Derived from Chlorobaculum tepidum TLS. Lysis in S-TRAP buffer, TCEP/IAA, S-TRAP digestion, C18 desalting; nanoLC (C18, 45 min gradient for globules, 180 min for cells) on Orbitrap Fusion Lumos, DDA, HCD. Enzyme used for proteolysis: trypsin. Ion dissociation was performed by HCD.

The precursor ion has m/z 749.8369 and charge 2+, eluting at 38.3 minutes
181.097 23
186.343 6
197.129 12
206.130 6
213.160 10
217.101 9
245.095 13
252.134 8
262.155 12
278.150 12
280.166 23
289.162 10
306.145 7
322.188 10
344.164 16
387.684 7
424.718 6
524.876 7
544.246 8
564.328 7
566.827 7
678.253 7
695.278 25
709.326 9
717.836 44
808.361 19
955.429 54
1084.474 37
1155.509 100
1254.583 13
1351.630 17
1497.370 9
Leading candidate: M(ox)PVAEFLNM(diox)ENR
Posterior probability: 0.85
Competing matches: none of these, probability 0.15
Modified residues: oxidation on M1 and dioxidation on M9
Chemical formula: C62H99N17O22S2
Monoisotopic mass: 1497.6592 Da
Precursor error: +0.0 ppm
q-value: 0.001
Stretches of unproven order: N8-E10, N11-R12
Peak assignments: 181.097: b2-CH4SO, 197.129: internal-PV, 217.101: a2, 245.095: b2, 280.166: b3-CH4SO, 289.162: y2, 344.164: b3, 544.246: b5, 678.253: y5-NH3, 695.278: y5, 717.836: precursor-CH4SO++, 808.361: y6, 955.429: y7, 1084.474: y8, 1155.509: y9, 1254.583: y10, 1351.630: y11